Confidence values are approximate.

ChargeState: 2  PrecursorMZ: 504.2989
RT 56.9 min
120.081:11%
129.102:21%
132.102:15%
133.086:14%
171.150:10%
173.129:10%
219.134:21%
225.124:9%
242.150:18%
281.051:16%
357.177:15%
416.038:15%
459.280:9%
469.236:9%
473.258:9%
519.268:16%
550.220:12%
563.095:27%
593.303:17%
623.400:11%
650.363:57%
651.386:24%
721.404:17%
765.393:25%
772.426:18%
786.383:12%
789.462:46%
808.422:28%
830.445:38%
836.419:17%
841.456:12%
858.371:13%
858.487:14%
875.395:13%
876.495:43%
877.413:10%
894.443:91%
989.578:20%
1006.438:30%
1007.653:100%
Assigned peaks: y1 +L 132.102, y2 +S 219.134, b2 +QL 242.150, b7 789.462, b8 +S 876.495, b2-NH3 225.124, b8-H2O 858.487, immonium F 120.081
Candidate: QLSFKGKSL
Posterior probability: 60%
Not ruled out: anything else [40%]

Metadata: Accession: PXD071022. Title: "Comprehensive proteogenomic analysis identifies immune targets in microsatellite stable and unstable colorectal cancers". Organism of origin: Homo sapiens. Sample conditions: material: primary tumor tissue (colon); clinical group: gastrointestinal stromal tumor; extract: HLA class I peptides (W6/32 immunoprecipitation). Enzyme: none (no digestion step). The mass spectrometer used for acquisition was Orbitrap Ascend.